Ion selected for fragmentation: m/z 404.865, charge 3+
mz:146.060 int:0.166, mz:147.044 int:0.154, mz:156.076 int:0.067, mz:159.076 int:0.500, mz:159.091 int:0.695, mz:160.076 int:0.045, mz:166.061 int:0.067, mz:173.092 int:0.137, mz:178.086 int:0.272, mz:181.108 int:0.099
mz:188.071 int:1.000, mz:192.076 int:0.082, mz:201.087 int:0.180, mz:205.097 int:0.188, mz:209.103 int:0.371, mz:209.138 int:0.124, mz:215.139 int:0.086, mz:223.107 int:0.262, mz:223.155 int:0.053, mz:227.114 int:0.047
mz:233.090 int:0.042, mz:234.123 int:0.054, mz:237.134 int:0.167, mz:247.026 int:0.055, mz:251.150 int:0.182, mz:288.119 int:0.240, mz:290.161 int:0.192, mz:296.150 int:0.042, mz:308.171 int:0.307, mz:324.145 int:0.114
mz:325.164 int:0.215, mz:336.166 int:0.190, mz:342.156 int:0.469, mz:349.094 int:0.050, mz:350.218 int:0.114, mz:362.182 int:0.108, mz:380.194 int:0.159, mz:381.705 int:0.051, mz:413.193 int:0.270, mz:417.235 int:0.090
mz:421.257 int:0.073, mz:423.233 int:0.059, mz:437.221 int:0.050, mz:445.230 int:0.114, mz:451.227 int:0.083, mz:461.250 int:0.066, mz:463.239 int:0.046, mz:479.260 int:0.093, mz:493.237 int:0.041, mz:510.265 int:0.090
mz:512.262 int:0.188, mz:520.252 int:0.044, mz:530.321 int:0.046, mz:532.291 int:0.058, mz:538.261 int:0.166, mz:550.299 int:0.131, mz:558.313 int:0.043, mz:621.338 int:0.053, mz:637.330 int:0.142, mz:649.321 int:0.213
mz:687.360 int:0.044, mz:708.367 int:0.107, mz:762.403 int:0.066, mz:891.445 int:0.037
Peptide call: YSAELHVAHW (0.99)
Chemical formula: C57H77N15O15 | Share of listed intensity explained: 43% | Taxon: Homo sapiens | Precursor neutral mass: 1211.573 Da | Specificity: one end was not made by the enzyme | Residues the ladder does not order: Y1-A3
Fragment annotation:
mz,ion
159.091,immonium W
205.097,y1
223.107,a2
233.090,b2-H2O
288.119,int. SAE
308.171,int. HVA
324.145,y2-H2O
325.164,y5 2+
342.156,y2
350.218,int. LHV
362.182,int. ELH-H2O
380.194,int. ELH
381.705,y6 2+
413.193,y3
421.257,int. LHVA
437.221,y7-H2O 2+
445.230,int. HVAH
451.227,int. AELH
479.260,int. ELHV
512.262,y4
649.321,y5
762.403,y6
891.445,y7

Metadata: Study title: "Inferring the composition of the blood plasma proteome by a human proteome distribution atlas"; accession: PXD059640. Taxonomy: Homo sapiens. The enzyme used for digestion was trypsin. Peptides were fragmented with HCD and the spectra were recorded on Q Exactive.